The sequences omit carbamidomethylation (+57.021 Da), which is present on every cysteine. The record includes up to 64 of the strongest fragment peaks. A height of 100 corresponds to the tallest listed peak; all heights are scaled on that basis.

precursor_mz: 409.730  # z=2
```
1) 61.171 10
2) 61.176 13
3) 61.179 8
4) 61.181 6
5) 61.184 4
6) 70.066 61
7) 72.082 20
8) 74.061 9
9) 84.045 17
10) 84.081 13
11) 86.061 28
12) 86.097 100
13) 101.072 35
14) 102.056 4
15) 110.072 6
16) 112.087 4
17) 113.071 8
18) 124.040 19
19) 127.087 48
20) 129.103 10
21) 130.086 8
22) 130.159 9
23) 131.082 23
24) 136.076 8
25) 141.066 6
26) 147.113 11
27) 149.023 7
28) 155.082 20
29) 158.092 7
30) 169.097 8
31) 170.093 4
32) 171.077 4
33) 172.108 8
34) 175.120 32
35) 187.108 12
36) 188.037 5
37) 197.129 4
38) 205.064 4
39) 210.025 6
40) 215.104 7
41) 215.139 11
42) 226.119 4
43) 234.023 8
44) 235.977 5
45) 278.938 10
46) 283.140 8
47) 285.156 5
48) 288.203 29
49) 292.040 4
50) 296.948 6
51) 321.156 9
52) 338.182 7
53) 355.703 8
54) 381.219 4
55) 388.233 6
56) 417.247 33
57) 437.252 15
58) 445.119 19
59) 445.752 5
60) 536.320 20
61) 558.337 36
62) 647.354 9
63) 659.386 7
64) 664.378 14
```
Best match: GPQVVYR 0.99
Mods: none | Elemental formula: C37H59N11O10 | Calculated monoisotopic mass: 817.4446 Da | Cleavages seen: 6 of 6 | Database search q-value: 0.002 | Taxon: Mus musculus | Neutral mass: 817.445 Da
Fragment ions:
```
1) 61.171 10 ?
2) 61.176 13 ?
3) 61.179 8 ?
4) 61.181 6 ?
5) 61.184 4 ?
6) 70.066 61 imm P
7) 72.082 20 imm V
8) 74.061 9 ?
9) 84.045 17 imm Q-NH3
10) 84.081 13 ?
11) 86.061 28 ?
12) 86.097 100 ?
13) 101.072 35 imm Q
14) 102.056 4 ?
15) 110.072 6 ?
16) 112.087 4 imm R-NH3
17) 113.071 8 ?
18) 124.040 19 ?
19) 127.087 48 a2
20) 129.103 10 ?
21) 130.086 8 ?
22) 130.159 9 ?
23) 131.082 23 ?
24) 136.076 8 imm Y
25) 141.066 6 ?
26) 147.113 11 ?
27) 149.023 7 ?
28) 155.082 20 b2
29) 158.092 7 y1-NH3
30) 169.097 8 ?
31) 170.093 4 ?
32) 171.077 4 ?
33) 172.108 8 ?
34) 175.120 32 y1
35) 187.108 12 ?
36) 188.037 5 ?
37) 197.129 4 ?
38) 205.064 4 ?
39) 210.025 6 ?
40) 215.104 7 ?
41) 215.139 11 ?
42) 226.119 4 ?
43) 234.023 8 ?
44) 235.977 5 ?
45) 278.938 10 ?
46) 283.140 8 b3
47) 285.156 5 ?
48) 288.203 29 ?
49) 292.040 4 ?
50) 296.948 6 ?
51) 321.156 9 y2-NH3
52) 338.182 7 y2
53) 355.703 8 ?
54) 381.219 4 y6++
55) 388.233 6 ?
56) 417.247 33 ?
57) 437.252 15 y3
58) 445.119 19 ?
59) 445.752 5 ?
60) 536.320 20 y4
61) 558.337 36 ?
62) 647.354 9 y5-NH3
63) 659.386 7 ?
64) 664.378 14 y5
```

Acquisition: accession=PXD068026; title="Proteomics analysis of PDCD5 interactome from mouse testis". The sample was taken from Mus musculus. The enzyme used for digestion was trypsin. MS used: Q Exactive Plus. Where isotope peaks gave a fragment's charge, it was converted to its singly charged m/z.